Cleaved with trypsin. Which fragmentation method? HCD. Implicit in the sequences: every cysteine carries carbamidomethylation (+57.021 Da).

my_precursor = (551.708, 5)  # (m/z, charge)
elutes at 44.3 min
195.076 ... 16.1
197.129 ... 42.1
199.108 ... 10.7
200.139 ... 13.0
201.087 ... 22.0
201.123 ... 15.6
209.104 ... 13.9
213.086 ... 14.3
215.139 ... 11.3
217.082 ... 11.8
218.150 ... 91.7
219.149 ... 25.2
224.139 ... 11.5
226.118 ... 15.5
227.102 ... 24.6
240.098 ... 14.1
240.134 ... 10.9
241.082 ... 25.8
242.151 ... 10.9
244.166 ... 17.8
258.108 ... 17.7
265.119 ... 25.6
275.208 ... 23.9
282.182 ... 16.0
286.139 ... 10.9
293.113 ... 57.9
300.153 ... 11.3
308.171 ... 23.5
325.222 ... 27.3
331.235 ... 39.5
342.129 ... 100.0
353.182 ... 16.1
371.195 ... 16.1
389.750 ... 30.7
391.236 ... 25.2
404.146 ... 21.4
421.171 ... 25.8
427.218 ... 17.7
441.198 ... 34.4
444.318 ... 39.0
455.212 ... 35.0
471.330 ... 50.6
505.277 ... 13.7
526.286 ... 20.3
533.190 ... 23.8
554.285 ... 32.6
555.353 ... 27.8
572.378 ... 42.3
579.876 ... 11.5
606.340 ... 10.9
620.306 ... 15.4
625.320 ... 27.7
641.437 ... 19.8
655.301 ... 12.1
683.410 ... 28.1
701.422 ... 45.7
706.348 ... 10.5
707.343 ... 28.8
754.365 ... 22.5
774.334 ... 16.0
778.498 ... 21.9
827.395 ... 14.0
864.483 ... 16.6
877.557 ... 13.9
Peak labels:
| m/z | ion |
|---|---|
| 275.208 | y2 +KK |
| 471.330 | y4 +PV |
| 641.437 | y6 +AV |
| 778.498 | y7 +H |
| 389.750 | y7^2+ |
| 877.557 | y8 +V |
| 579.876 | y11^2+ +PAI |
| 606.340 | y17^3+ |
| 197.129 | b2 +VP |
| 441.198 | b4 +ED |
| 554.285 | b5 +L |
| 625.320 | b6 +A |
| 754.365 | b7 +E |
| 526.286 | a5 |
| 240.134 | int APA |
| 282.182 | int PAI |
| 308.171 | int VHA |
| 325.222 | int PVK |
| 342.129 | int PED |
| 455.212 | int PEDL |
Sequence: VPEDLAEAITDNKEAPAIVHAVPVKK 90%
Explained intensity: 37%
Neutral mass: 2753.504 Da
Residues the ladder does not order: V1-P2, E3-D4, A8-I9, T10-A15, P16-I18, A21-V22, P23-V24